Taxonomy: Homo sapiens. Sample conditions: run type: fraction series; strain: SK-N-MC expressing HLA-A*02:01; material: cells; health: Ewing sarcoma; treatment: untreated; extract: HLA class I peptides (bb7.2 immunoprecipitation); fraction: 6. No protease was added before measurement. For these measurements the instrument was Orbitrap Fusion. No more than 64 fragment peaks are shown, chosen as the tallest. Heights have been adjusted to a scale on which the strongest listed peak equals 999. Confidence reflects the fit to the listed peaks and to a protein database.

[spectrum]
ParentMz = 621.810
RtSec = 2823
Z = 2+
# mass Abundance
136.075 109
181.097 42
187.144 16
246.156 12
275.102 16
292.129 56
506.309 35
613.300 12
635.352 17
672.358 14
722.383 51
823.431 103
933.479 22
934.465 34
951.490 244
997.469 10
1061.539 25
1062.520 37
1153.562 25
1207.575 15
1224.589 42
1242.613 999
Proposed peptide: YQQTSEFIRA (confidence 99%)
Backbone bonds with an ion: 7 of 9
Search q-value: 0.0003
Organism: Homo sapiens
Measured neutral mass: 1241.605 Da
Order not fixed by the main ion series: Y1-Q2, F7-I8
Fragment matches: 136.08 = immonium Y | 246.16 = y2 | 275.10 = b2-17 | 292.13 = b2 | 506.31 = y4 | 613.30 = prec-17(2+) | 635.35 = y5 | 722.38 = y6 | 823.43 = y7 | 933.48 = y8-18 | 934.47 = y8-17 | 951.49 = y8 | 997.47 = b8 | 1061.54 = y9-18 | 1062.52 = y9-17 | 1153.56 = b9 | 1242.61 = prec